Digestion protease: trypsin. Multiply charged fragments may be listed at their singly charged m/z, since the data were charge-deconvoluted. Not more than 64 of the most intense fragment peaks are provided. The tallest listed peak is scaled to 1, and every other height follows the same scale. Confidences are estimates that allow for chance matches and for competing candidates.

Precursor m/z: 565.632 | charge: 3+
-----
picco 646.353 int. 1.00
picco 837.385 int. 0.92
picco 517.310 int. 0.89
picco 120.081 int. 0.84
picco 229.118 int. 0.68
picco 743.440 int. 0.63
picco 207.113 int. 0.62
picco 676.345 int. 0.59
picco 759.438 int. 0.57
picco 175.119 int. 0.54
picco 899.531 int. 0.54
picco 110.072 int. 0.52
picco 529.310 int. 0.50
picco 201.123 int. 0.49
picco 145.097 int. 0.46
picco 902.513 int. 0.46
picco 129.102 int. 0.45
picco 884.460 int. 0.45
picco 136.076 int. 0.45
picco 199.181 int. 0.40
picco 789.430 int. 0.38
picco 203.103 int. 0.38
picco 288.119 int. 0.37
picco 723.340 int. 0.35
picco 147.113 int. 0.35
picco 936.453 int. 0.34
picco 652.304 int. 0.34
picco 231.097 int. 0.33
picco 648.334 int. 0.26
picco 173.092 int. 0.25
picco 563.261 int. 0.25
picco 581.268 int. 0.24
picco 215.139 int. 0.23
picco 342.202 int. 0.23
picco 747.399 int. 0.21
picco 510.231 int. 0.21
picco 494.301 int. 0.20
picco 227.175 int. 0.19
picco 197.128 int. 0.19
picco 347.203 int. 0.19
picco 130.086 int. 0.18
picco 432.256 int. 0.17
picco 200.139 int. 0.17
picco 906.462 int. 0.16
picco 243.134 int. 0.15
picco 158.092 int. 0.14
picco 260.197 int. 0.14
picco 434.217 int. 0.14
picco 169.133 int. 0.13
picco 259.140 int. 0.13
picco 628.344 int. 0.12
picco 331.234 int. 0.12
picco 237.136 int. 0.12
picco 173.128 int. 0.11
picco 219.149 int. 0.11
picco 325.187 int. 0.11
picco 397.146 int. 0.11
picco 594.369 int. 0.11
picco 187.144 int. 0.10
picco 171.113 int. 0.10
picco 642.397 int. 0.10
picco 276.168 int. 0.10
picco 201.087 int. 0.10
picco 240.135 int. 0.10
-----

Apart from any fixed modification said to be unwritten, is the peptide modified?
No modification to report.

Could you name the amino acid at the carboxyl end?
Arginine, symbol R.

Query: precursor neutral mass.
It comes to 1693.874 Da, via (m/z − 1.00728) × 3.

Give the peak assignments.
646.35 = y6 | 837.39 = b9 | 517.31 = y5 | 759.44 = y7 | 175.12 = y1 | 110.07 = immonium H | 723.34 = b8 | 936.45 = b10 | 652.30 = b7 | 563.26 = b6-18 | 581.27 = b6 | 342.20 = internal-VLE | 510.23 = b5 | 347.20 = y3 | 158.09 = y1-17 | 259.14 = y2-17 | 628.34 = y6-18 | 397.15 = b4 | 276.17 = y2

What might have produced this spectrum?
SGDHLAAANVLEGLATR
Confidence in the match: high, 99%

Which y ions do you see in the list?
y1, y2, y3, y5, y6 and y7.

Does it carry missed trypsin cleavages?
No site was missed.